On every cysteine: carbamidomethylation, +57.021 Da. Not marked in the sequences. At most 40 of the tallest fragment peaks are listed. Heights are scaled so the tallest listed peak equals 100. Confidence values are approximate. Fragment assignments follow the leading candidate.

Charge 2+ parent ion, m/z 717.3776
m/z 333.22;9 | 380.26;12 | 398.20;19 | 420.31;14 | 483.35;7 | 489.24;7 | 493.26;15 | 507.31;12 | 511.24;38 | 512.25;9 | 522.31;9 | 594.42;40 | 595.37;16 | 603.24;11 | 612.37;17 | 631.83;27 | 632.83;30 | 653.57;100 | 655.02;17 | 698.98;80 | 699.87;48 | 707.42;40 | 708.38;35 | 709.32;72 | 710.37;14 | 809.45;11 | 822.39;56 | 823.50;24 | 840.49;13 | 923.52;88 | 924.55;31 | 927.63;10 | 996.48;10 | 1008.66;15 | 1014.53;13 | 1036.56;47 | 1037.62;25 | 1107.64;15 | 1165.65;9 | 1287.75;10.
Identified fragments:
333.22	y_3 +SVK
420.31	y_4 +S
507.31	y_5 +S
594.42	y_6 +S
709.32	y_7 +D
822.39	y_8 +I
923.52	y_9 +T
1036.56	y_10 +L
1107.64	y_11 +A
653.57	y_13(2+) +PT
398.20	b_5
511.24	b_6 +L
612.37	b_7 +T
840.49	b_9 +ID
927.63	b_10 +S
1014.53	b_11 +S
489.24	y_5-H2O
380.26	b_5-H2O
493.26	b_6-H2O
707.42	b_8-H2O
996.48	b_11-H2O
483.35	a_6
1287.75	b_14 or y_13-H2O
512.25	b_6 iso1
595.37	y_6 iso1
710.37	y_7 iso1
823.50	y_8 iso1
924.55	y_9 iso1
1037.62	y_10 iso1
Call: GAPTALTIDSSSSVK, very strong
Elemental formula: C60H104N16O24; Theoretical neutral mass: 1432.7409 Da; Error: -0.2 ppm; Backbone bonds with an ion: 10 of 14; Neutral mass: 1432.741 Da

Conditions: This sample is of Populus tremula x Populus alba origin. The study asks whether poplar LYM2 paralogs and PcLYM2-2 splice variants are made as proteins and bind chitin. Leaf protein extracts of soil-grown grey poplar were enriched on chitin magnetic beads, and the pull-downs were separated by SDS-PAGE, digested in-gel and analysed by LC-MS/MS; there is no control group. Experimental condition: strain: INRA 717-1B4; material: leaf; extract: chitin bead affinity pull-down, SDS-PAGE gel slice in-gel tryptic digest. Digestion enzyme: trypsin. Acquisition was done on LTQ Orbitrap Velos. MS2 resolution: low (0.5 m/z tolerance).